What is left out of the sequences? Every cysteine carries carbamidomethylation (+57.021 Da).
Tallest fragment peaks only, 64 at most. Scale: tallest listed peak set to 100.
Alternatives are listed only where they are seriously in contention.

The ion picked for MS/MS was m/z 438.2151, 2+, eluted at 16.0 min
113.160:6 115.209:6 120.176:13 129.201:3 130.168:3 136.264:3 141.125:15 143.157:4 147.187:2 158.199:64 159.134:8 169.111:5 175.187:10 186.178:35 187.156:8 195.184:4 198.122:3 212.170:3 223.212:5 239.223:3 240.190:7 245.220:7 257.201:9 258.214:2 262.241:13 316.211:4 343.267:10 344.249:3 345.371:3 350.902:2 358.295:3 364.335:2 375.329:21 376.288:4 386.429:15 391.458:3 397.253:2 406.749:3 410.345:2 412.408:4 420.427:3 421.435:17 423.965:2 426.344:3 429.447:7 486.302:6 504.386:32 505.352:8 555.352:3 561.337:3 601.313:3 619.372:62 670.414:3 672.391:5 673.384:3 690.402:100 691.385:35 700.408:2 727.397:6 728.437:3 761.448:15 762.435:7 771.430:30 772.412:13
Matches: {"NAADEISR": "60%"}
Identified fragments: no assignments

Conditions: Fragmentation used: HCD. The sample consists of synthetic peptides.